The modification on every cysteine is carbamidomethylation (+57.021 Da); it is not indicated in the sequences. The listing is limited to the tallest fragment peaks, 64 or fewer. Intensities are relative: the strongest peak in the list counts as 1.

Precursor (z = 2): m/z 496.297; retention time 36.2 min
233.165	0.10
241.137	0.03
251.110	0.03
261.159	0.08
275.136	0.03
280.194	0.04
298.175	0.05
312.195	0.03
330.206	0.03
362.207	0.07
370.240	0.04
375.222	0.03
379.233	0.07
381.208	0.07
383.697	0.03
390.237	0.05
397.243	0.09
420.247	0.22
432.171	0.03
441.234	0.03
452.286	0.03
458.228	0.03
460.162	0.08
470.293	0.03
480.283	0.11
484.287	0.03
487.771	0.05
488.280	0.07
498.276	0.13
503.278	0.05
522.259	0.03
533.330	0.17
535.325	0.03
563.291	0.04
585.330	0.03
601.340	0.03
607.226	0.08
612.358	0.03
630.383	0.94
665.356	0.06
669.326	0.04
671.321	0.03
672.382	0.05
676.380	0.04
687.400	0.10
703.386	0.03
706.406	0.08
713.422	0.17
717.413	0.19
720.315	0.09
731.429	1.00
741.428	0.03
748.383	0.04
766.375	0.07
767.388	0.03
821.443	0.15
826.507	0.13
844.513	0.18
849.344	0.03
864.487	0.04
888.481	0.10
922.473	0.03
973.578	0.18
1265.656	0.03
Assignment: FLTPLSVSK 99%
Chemical formula: C47H78N10O13; Cleavages seen: 5 of 8; Neutral mass: 990.579 Da; Order taken from the database: S6-K9
Assignments:
mz,ion
233.165,a(2)
261.159,b(2)
298.175,int PLS
362.207,b(3)
397.243,int PLSV
420.247,y(4)
533.330,y(5)
630.383,y(6)
713.422,y(7)-H2O
731.429,y(7)
826.507,y(8)-H2O
844.513,y(8)

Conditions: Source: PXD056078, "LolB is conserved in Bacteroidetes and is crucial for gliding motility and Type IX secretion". Sample from Flavobacterium johnsoniae. Protease for the digest: trypsin. Which instrument? timsTOF Pro.